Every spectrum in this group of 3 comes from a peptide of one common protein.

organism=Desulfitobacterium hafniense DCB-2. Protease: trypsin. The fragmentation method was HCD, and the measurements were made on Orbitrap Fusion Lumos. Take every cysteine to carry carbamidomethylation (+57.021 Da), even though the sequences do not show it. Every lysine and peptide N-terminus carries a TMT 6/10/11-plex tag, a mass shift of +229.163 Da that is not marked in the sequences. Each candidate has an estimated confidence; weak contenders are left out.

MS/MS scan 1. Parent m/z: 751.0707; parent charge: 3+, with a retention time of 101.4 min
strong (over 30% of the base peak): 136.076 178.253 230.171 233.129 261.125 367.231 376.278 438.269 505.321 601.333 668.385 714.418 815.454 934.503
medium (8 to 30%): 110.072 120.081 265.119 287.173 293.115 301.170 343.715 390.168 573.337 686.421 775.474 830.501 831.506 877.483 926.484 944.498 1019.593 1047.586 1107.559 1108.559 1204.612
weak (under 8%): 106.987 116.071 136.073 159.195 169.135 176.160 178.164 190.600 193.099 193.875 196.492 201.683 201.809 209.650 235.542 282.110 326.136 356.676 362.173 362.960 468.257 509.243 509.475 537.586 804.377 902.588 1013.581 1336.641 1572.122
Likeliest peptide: HAYLYGLPYEFYEK - 99%
Peak labels: b3 601.333, cleaved tag 230.171, internal PY-CO 233.129, b6 934.503, imm. Y 136.076, b4 714.418, b2 438.269, y1 376.278, y3 668.385, y2 505.321, y4 815.454, b1 367.231, internal PY 261.125, b5 877.483, y5 944.498, a7 1019.593, internal PYE 390.168, y7 1204.612, imm. F 120.081, b7 1047.586, internal YE 293.115, y6 isotope 1108.559, y6 1107.559, internal YE-CO 265.119, b3++ 301.170, a4 686.421, imm. H 110.072, y5-H2O 926.484, a3 573.337

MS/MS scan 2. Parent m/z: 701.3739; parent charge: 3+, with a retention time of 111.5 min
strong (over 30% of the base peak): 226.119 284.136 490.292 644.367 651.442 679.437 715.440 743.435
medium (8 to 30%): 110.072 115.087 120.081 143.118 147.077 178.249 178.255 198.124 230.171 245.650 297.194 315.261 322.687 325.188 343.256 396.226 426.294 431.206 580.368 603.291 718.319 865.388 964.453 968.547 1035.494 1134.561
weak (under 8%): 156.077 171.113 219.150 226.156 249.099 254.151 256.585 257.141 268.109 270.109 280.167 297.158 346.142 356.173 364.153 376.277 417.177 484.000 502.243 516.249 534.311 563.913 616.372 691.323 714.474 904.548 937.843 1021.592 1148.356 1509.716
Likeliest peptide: LM(+15.99)PGVPQVAVFDTAFHQ - 99%
Peak labels: b5 743.435, internal PQ 226.119, y2 284.136, b2 490.292, a5 715.440, b4 644.367, b5-CH4SO 679.437, imm. H 110.072, b4-CH4SO 580.368, internal VPQ 325.188, b1 343.256, internal PQ-CO 198.124, b7 968.547, cleaved tag 230.171, y3 431.206, y1 147.077, imm. F 120.081, internal PQVA 396.226, b2-CH4SO 426.294, y7 865.388, y8 964.453, y5 603.291, y6 718.319, y10 1134.561, y9 1035.494, a1 315.261, internal VA-CO 143.118, y4 502.243, internal FDT-H2O 346.142, b7-CH4SO 904.548, internal VA 171.113, internal AFH 356.173, internal FDT 364.153, internal PGV 254.151, a4 616.372

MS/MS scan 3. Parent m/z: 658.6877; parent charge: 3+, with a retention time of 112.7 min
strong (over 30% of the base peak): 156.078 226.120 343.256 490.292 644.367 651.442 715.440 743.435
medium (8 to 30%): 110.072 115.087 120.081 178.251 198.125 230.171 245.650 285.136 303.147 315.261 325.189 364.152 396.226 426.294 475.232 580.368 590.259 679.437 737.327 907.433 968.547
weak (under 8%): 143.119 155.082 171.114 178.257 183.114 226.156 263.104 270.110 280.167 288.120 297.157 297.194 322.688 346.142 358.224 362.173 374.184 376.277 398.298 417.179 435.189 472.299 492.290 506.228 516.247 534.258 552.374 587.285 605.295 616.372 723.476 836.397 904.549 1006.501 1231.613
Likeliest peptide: LM(+15.99)PGVPQVAVFDTAFH - 99%
Peak labels: internal PQ 226.120, y1 156.078, b5 743.435, b2 490.292, b4 644.367, a5 715.440, b1 343.256, y2 303.147, b5-CH4SO 679.437, b4-CH4SO 580.368, internal VPQ 325.189, imm. H 110.072, internal PQ-CO 198.125, b2-CH4SO 426.294, imm. F 120.081, y6 737.327, cleaved tag 230.171, y8 907.433, internal PQVA 396.226, y4 475.232, b7 968.547, y5 590.259, y2-H2O 285.136, a1 315.261, internal FDT 364.152, internal FDTA 435.189, internal FDT-H2O 346.142, internal VA-CO 143.119, y3 374.184, internal FD 263.104, internal VA 171.114, y7 836.397, internal VFD 362.173, b7-CH4SO 904.549, internal DTA-H2O 270.110, a4 616.372, y9 1006.501, internal DTA 288.120, y11 1231.613, internal PG 155.082

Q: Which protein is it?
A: Acetate kinase (ackA, B8FRT2).

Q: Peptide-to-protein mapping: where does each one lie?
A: LMPGVPQVAVFDTAFH (137-152), LMPGVPQVAVFDTAFHQ (137-153), HAYLYGLPYEFYEK (158-171).

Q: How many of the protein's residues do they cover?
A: Together they cover 31 out of 399 residues (8%).